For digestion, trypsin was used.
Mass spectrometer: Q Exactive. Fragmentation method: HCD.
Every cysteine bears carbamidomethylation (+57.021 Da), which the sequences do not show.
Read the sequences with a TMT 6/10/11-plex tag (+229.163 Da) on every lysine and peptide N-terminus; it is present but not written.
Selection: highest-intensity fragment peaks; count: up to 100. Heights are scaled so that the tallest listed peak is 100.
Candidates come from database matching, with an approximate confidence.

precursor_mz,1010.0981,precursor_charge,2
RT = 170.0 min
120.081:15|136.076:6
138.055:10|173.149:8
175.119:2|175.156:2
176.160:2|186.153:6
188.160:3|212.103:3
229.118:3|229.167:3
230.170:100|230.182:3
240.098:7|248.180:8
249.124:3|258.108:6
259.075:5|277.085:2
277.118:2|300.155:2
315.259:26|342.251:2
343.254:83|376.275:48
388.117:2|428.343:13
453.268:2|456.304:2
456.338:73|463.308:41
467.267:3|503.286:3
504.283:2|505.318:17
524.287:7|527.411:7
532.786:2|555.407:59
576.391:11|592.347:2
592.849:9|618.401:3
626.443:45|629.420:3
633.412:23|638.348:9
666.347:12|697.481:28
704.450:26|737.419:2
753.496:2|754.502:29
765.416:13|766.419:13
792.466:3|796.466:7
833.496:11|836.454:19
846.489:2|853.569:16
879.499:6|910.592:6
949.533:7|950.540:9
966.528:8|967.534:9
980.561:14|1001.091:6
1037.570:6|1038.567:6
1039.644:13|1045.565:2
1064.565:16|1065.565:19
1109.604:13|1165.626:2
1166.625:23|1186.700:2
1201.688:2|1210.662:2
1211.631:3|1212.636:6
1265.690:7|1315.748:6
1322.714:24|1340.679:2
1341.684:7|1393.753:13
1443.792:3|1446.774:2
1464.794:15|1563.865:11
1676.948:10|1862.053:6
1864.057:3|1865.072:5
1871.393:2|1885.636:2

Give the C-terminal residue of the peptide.
Lysine, K.

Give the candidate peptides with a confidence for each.
LIVAAGVGEFEAGISK (99%)

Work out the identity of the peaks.
  120.081 Imm-F
  230.170 tag ion
  240.098 internal EAG-H2O
  249.124 internal EF-CO
  258.108 internal EAG
  277.118 internal EF
  315.259 a1
  343.254 b1
  376.275 y1
  428.343 a2
  456.338 b2
  463.308 y2
  527.411 a3
  555.407 b3
  576.391 y3
  626.443 b4
  633.412 y4
  697.481 b5
  704.450 y5
  754.502 b6
  833.496 y6
  853.569 b7
  910.592 b8
  980.561 y7
  1001.091 prec-H2O(2+)
  1039.644 b9
  1109.604 y8
  1166.625 y9
  1186.700 b10
  1265.690 y10
  1315.748 b11
  1322.714 y11
  1393.753 y12
  1443.792 b13
  1446.774 y13-H2O
  1464.794 y13
  1563.865 y14
  1676.948 y15

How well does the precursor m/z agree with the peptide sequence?
Calc. m/z 1010.0982, error -0.1 ppm.

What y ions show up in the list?
y1, y2, y3, y4, y5, y6, y7, y8, y9, y10, y11, y12, y13, y14 and y15.

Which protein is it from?
Elongation factor 1-alpha 1 (EEF1A1, P68104), residues 114 to 129; the same sequence is also encoded elsewhere (other genes: 2).

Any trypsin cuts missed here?
None were missed.